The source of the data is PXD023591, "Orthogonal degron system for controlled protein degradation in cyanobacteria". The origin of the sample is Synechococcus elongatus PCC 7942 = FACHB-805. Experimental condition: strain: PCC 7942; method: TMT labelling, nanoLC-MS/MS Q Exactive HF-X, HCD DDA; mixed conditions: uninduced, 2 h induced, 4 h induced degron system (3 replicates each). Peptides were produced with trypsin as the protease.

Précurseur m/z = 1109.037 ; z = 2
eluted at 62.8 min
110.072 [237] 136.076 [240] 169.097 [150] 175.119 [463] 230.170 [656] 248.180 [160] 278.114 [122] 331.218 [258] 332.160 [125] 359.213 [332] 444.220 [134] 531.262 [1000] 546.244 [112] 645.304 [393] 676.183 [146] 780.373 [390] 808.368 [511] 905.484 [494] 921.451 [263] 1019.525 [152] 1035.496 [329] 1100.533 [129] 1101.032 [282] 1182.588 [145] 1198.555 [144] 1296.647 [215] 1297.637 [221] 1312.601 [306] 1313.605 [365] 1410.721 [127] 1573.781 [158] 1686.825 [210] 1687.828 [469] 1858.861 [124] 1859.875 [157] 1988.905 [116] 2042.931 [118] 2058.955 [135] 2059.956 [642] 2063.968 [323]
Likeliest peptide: [TMT6plex]-EGDNYLNYNPAYLNATR
Conf.: 99%
Also possible: none
Modifications: a TMT 6/10/11-plex tag on the N-terminus
Molecular formula: C95[13C]4H146N25[15N]O32
Monoisotopic mass: 2216.0701 Da
Matched intensity: 71%
Bond coverage: 9 of 16
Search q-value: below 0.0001
Ions assigned:
* 136.076 = imm(Y)
* 169.097 = internal PA
* 175.119 = y1
* 230.170 = whole tag
* 278.114 = internal NY
* 331.218 = a1
* 332.160 = internal PAY
* 359.213 = b1
* 444.220 = y4-NH3
* 531.262 = b3
* 645.304 = b4
* 780.373 = a5
* 808.368 = b5
* 905.484 = y8
* 921.451 = b6
* 1019.525 = y9
* 1035.496 = b7
* 1100.533 = p-NH3++
* 1101.032 = p-NH3++ isotope
* 1182.588 = y10
* 1198.555 = b8
* 1312.601 = b9
* 1313.605 = b9 isotope
* 1686.825 = y14
* 1858.861 = y16
* 1859.875 = y16 isotope